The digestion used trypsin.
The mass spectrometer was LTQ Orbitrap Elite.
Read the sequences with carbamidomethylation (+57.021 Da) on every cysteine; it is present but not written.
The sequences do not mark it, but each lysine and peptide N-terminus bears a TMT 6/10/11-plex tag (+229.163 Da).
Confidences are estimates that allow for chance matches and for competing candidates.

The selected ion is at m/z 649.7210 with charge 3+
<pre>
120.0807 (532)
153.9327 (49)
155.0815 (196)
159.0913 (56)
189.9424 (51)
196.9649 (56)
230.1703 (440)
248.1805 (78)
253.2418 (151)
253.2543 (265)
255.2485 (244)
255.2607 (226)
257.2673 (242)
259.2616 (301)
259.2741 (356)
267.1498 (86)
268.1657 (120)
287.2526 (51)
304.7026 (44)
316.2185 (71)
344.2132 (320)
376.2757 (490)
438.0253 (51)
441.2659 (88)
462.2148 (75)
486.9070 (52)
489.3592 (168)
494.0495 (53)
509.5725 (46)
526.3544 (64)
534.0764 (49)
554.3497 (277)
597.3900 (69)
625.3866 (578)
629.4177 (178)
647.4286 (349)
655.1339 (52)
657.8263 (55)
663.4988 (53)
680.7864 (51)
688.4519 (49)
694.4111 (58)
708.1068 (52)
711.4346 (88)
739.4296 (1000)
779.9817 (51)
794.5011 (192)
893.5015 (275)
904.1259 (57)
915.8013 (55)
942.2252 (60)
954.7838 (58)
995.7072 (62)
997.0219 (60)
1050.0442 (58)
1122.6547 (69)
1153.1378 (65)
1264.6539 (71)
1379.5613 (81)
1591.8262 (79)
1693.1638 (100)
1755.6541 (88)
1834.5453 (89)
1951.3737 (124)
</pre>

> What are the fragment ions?
376.28 = y1 +K, 489.36 = y2 +L, 647.43 = y4 +GT, 794.50 = y5 +F, 344.21 = b1 +N, 441.27 = b2 +P, 554.35 = b3 +L, 625.39 = b4 +A, 739.43 = b5 +N, 893.50 = b7 +PG, 629.42 = y4-H2O, 316.22 = a1, 526.35 = a3, 597.39 = a4, 711.43 = a5, 155.08 = internal PG, 268.17 = internal PGL, 120.08 = imm. F, 230.17 = tag ion

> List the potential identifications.
NPLANPGLFFGTLK
Posterior probability: 0.99

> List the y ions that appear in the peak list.
y1, y2, y4 and y5.

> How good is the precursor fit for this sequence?
The expected m/z is 649.7204, making the error +0.9 ppm.

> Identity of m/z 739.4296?
The ion b5 accounts for m/z 739.4296: the first 5 residues (NPLAN), charge 1+.

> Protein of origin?
Acyl-CoA dehydrogenase family member 9 (MGAL_10B005387, A0A8B6GUY1), residues 484 to 497.